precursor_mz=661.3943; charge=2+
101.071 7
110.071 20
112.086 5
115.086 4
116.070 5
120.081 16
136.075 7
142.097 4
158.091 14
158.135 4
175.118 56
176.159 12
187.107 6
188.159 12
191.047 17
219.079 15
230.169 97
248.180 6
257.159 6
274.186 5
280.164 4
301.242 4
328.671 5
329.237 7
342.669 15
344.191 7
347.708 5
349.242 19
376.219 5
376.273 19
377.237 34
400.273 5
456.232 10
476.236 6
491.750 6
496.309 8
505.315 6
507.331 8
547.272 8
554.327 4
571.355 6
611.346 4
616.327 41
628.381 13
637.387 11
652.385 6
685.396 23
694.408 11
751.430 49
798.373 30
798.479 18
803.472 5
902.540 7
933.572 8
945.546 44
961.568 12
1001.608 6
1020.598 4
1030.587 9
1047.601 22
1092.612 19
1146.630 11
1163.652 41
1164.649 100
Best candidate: [+229.1629]-FFLGGPLSVR (0.99)
Precursor mass error: -1.2 ppm
Matched intensity: 47%
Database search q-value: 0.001
Taxon: Nematostella vectensis
Fragment assignments:
imm(R-NH3): 112.086
imm(F): 120.081
y1-NH3: 158.091
y1: 175.118
cleaved tag: 230.169
y2-NH3: 257.159
y2: 274.186
y3-NH3: 344.191
a1: 349.242
b1: 377.237
a2: 496.309
y5-NH3: 554.327
y5: 571.355
y6-NH3: 611.346
b3: 637.387
precursor-H2O²⁺: 652.385
y7: 685.396
b4: 694.408
b5: 751.430
y8: 798.479
a7: 933.572
y9: 945.546
b7: 961.568
b8-H2O: 1030.587

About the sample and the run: This sample is of Nematostella vectensis origin. Sample conditions: material: decellularized mesoglea (extracellular matrix). Enzyme used for proteolysis: trypsin. Data were collected on Q Exactive.